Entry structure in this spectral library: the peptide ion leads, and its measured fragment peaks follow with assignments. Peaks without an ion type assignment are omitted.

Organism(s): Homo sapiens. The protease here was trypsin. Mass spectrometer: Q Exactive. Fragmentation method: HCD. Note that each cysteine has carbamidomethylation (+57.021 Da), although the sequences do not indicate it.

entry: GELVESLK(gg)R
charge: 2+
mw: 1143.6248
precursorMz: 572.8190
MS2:
102.056 | 6 <immonium E>
159.077 | 23 <a2>
175.119 | 26 <y1>
187.072 | 66 <b2>
272.161 | 14 <a3>
300.156 | 64 <b3>
371.230 | 6 <a4>
399.224 | 4 <b4>
417.258 | 10 <y2>
530.343 | 11 <y3>
617.375 | 51 <y4>
728.407 | 13 <y5-H2O>
729.397 | 4 <y5-NH3>
746.418 | 100 <y5>
845.486 | 49 <y6>
958.572 | 10 <y7>
//
Match confidence: 0.99

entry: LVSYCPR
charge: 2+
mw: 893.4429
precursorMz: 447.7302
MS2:
133.044 | 7 <immonium C(cam)>
136.076 | 76 <immonium Y>
158.093 | 4 <y1-NH3>
175.119 | 16 <y1>
185.165 | 86 <a2>
213.160 | 15 <b2>
255.146 | 22 <y2-NH3>
272.173 | 9 <y2>
415.177 | 6 <y3-NH3>
432.203 | 5 <y3>
595.269 | 8 <y4>
682.300 | 100 <y5>
781.368 | 12 <y6>
//
Match confidence: 0.99

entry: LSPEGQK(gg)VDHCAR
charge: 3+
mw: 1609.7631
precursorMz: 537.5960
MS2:
110.072 | 6 <immonium H>
157.098 | 8 <int. SP-CO>
167.082 | 4 <int. SP-H2O>
173.129 | 46 <a2>
175.119 | 12 <y1>
185.093 | 4 <int. SP>
186.088 | 3 <int. GQ>
199.108 | 34 <int. PE-CO>
201.124 | 26 <b2>
227.103 | 28 <int. PE>
246.156 | 8 <y2>
272.127 | 15 <y4²⁺>
284.125 | 4 <int. PEG>
329.641 | 4 <y5²⁺>
406.187 | 20 <y3>
412.184 | 7 <int. PEGQ>
428.226 | 6 <int. GQK(gg)>
470.891 | 100 <y11³⁺>
500.245 | 16 <y7²⁺>
543.247 | 44 <y4>
555.268 | 4 <y8-H2O²⁺>
555.762 | 9 <y8-NH3²⁺>
564.274 | 7 <y8²⁺>
583.780 | 7 <y9-H2O²⁺>
592.785 | 67 <y9²⁺>
648.301 | 25 <y10-H2O²⁺>
654.320 | 4 <int. PEGQK(gg)>
657.307 | 32 <y10²⁺>
658.274 | 28 <y5>
696.828 | 3 <y11-H2O²⁺>
697.324 | 4 <y11-NH3²⁺>
705.833 | 47 <y11²⁺>
749.348 | 6 <y12²⁺>
757.343 | 26 <y6>
999.481 | 7 <y7>
1184.563 | 5 <y9>
//
Match confidence: 0.99

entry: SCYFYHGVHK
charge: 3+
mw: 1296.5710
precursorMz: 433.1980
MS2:
110.072 | 81 <immonium H>
120.081 | 48 <immonium F>
129.103 | 69 <y1-H2O>
130.087 | 42 <y1-NH3>
136.076 | 100 <immonium Y>
147.113 | 46 <y1>
220.076 | 16 <a2>
248.071 | 24 <b2>
266.162 | 23 <y2-H2O>
284.172 | 16 <y2>
289.165 | 10 <y5²⁺>
294.157 | 16 <int. HGV>
370.696 | 10 <y6²⁺>
440.262 | 20 <y4>
444.231 | 10 <y7²⁺>
525.764 | 10 <y8²⁺>
577.323 | 16 <y5>
740.387 | 17 <y6>
//
Match confidence: 0.99

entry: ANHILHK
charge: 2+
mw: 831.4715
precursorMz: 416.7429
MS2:
110.072 | 52 <immonium H>
129.103 | 100 <y1-H2O>
130.087 | 62 <y1-NH3>
147.113 | 70 <y1>
158.093 | 10 <a2>
169.061 | 12 <b2-NH3>
266.162 | 14 <y2-H2O>
284.173 | 15 <y2>
305.136 | 8 <b3-H2O>
306.120 | 13 <b3-NH3>
323.147 | 23 <b3>
324.204 | 16 <y5²⁺>
397.257 | 9 <y3>
419.205 | 8 <b4-NH3>
436.232 | 13 <b4>
510.341 | 7 <y4>
549.315 | 8 <b5>
//
Match confidence: 0.99

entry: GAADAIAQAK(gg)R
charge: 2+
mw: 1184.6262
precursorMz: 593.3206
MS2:
101.072 | 11 <a2>
129.066 | 28 <b2>
157.134 | 5 <int. AI-CO>
159.077 | 3 <int. AD-CO>
175.119 | 18 <y1>
185.129 | 4 <int. AI>
187.072 | 9 <int. AD>
200.103 | 21 <b3>
258.109 | 18 <int. AAD>
271.141 | 5 <int. AQA>
297.120 | 9 <b4-H2O>
300.155 | 3 <int. DAI>
313.188 | 2 <int. IAQ>
315.130 | 28 <b4>
329.146 | 3 <int. AADA>
358.174 | 6 <a5>
368.158 | 8 <b5-H2O>
371.192 | 3 <int. ADAI>
386.168 | 23 <b5>
400.230 | 2 <y2-NH3>
417.258 | 7 <y2>
481.241 | 2 <b6-H2O>
488.295 | 18 <y3>
499.253 | 4 <b6>
598.341 | 3 <y4-H2O>
599.326 | 4 <y4-NH3>
616.354 | 27 <y4>
670.366 | 5 <y5-NH3>
687.392 | 100 <y5>
800.476 | 39 <y6>
871.513 | 19 <y7>
986.541 | 11 <y8>
1057.581 | 3 <y9>
//
Match confidence: 0.99